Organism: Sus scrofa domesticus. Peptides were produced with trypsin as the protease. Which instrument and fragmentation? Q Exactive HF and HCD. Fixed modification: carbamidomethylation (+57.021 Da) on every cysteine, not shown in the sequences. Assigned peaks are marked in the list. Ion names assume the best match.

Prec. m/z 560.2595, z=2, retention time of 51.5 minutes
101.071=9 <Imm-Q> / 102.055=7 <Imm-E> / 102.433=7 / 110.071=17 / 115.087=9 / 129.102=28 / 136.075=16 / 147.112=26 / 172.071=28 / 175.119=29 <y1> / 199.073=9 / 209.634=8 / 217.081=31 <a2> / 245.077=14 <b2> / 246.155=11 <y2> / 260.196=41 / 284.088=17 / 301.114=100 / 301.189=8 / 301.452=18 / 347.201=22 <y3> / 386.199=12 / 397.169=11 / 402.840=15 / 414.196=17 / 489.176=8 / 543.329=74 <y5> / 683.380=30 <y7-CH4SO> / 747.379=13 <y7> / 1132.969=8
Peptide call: DEQGM[Oxidation]PVTAR
Estimated probability: 0.99
Monoisotopic mass: 1118.5026 Da
Precursor mass error: +1.6 ppm
Measured neutral mass: 1118.504 Da